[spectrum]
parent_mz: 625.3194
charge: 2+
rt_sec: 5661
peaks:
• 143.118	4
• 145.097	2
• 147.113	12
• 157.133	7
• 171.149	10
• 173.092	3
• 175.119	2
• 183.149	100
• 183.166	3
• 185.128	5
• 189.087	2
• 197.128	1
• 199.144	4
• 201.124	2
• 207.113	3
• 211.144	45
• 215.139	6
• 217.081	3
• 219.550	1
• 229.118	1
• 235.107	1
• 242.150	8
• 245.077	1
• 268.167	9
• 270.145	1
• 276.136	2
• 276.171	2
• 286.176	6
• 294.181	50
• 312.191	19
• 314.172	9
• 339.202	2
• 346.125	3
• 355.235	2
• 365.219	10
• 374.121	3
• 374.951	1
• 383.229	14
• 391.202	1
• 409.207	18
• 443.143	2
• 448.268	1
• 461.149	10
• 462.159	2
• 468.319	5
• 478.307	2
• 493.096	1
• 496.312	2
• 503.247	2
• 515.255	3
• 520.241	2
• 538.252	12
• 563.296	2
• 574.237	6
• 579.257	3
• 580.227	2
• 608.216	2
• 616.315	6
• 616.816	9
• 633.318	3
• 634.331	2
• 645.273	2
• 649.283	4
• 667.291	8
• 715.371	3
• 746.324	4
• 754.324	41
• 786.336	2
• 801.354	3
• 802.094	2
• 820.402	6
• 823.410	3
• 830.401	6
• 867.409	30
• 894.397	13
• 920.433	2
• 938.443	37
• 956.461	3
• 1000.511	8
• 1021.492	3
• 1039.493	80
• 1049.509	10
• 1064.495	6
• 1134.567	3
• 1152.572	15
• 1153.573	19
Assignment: PLTALSEEDFK
How sure: 99%
Mods: none
Molecular formula: C56H88N12O20
Monoisotopic mass: 1248.6238 Da
Precursor mass error: +0.4 ppm
Cleavages seen: 10 of 10
Protein: Type 2 DNA topoisomerase 6 subunit B (top6B, Q6MJB6)
Organism: Bdellovibrio bacteriovorus
Measured neutral mass: 1248.624 Da
Residues the ladder does not order: none
Identified fragments:
y1: 147.113
y2: 294.181
y3: 409.207
y4: 538.252
y5: 667.291
y6: 754.324
y7: 867.409
y8: 938.443
y9: 1039.493
y10: 1152.572
b2: 211.144
b3: 312.191
b4: 383.229
b5: 496.312
b9: 956.461
y2-H2O: 276.171
y3-H2O: 391.202
y4-H2O: 520.241
y5-H2O: 649.283
y8-H2O: 920.433
y10-H2O: 1134.567
b4-H2O: 365.219
a2: 183.149
a4: 355.235
a5: 468.319
p-H2O 2+: 616.315
internal TA-CO: 145.097
internal AL-CO: 157.133
internal TA: 173.092
internal AL: 185.128
internal SE-CO: 189.087
internal LT-H2O: 197.128
internal LS: 201.124
internal LT: 215.139
internal SE: 217.081
internal ED: 245.077
internal LTA-H2O: 268.167
internal LTA: 286.176
internal SEE: 346.125
internal EED: 374.121
internal SEED: 461.149
y10 13C: 1153.573

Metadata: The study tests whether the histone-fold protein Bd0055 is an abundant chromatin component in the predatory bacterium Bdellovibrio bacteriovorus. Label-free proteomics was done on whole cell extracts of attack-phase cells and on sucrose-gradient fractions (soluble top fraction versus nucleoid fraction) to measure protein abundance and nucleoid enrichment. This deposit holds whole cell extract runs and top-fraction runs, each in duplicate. Sample details: organism: Bdellovibrio bacteriovorus; material: cells; extract: whole cell extract; method: Q Exactive, HCD, 120 min gradient. The sample was digested using trypsin. Precursor fragmentation: HCD.